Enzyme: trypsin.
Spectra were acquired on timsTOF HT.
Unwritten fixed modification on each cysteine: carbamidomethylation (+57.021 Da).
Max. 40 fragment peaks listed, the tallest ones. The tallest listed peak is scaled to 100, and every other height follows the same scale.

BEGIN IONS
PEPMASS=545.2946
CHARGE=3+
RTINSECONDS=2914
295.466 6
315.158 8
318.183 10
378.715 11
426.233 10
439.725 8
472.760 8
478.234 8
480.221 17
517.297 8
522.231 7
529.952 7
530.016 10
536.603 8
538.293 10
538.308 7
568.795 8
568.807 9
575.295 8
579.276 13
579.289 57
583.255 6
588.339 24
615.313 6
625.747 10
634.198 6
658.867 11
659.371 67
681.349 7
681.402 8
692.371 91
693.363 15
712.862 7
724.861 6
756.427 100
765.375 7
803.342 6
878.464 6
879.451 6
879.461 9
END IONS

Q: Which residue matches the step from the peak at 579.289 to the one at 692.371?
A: The residue mass of leucine or isoleucine (L/I) is 113.084, which matches the gap of 113.082.

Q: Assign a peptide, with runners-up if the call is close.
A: DQHVVLWPAALQEK
Conf.: 0.99
Other contenders: none

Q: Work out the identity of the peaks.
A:
y4+ 517.297
y5+ 588.339
y6+ 659.371
y7+ 756.427
y7++ 378.715
b4+ 480.221
b5+ 579.289
b6+ 692.371
b7+ 878.464
b7++ 439.725